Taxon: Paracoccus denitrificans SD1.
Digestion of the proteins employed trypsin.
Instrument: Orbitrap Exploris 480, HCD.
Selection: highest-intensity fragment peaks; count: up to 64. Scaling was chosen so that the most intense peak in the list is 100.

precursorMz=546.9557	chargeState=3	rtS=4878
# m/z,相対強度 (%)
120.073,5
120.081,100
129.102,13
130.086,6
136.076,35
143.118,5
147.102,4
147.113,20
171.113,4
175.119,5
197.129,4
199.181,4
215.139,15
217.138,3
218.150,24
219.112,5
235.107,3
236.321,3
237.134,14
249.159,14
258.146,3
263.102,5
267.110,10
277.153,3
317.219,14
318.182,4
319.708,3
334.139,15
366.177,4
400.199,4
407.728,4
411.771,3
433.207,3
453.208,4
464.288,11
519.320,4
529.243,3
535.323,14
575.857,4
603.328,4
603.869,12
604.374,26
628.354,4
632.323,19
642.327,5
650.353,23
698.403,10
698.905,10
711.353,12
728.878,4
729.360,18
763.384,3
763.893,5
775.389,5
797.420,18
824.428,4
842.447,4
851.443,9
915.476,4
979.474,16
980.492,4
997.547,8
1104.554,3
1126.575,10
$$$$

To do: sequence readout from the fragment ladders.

The uncharged mass of the precursor at m/z 546.9557 (3+) is 1637.845 Da.

y series, read from the C-terminus, starting from water plus a proton (19.018):
y1 147.113: +128.095 = K
y2 218.150: +71.037 = A
y3 317.219: +99.069 = V
y4 464.288: +147.069 = F
y5 535.323: +71.035 = A
y6 650.353: +115.030 = D
y7 797.420: +147.067 = F
y9 997.547: +200.127 = possibly L/I + S, or T + V
y10 1126.575: +129.028 = E
Step from the last y ion to MH+: 512.28 = a stretch of undetermined residues

From the N-terminus, the b series, with one proton (1.007) as its origin:
b2 277.153: +276.146 = possibly L/I + Y
b(n) 642.327: +365.174 = a stretch of undetermined residues
b(n) 729.360: +87.033 = S
b(n) 842.447: +113.087 = L/I
b(n) 1104.554: +262.107 = possibly D + F

Between the cleavages of b 277.153 and y 1126.575, by the precursor mass: 236.13 = possibly H + V

Reading, N- to C-terminus: [276.146 Da][236.13 Da]ESLFDAFVAK (unresolved stretches are given as masses). Mass does not tell L from I, so L stands for either.

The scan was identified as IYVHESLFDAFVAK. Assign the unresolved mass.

IY weighs 276.147, for the gap of 276.146.
VH weighs 236.127, for the gap of 236.13.
Calculated mass 1637.845 Da; observed 1637.845 Da.

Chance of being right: 99%
Matched peaks: 120.081 [imm. F]; 129.102 [y1-18]; 130.086 [y1-17]; 136.076 [imm. Y]; 143.118 [VA-28 internal]; 147.113 [y1]; 171.113 [VA internal]; 218.150 [y2]; 219.112 [AF internal]; 235.107 [FD-28 internal]; 237.134 [VH internal]; 249.159 [a2]; 263.102 [FD internal]; 267.110 [HE internal]; 277.153 [b2]; 317.219 [y3]; 318.182 [AFV internal]; 334.139 [FDA internal]; 366.177 [VHE internal]; 400.199 [YVH internal]; 433.207 [DAFV internal]; 453.208 [VHES internal]; 464.288 [y4]; 529.243 [YVHE internal]; 535.323 [y5]; 632.323 [y11(2+)]; 642.327 [b5]; 650.353 [y6]; 711.353 [b12(2+)]; 729.360 [b6]; 763.384 [y13(2+)]; 797.420 [y7]; 824.428 [b7-18]; 842.447 [b7]; 980.492 [y9-17]; 997.547 [y9]; 1104.554 [b9]; 1126.575 [y10]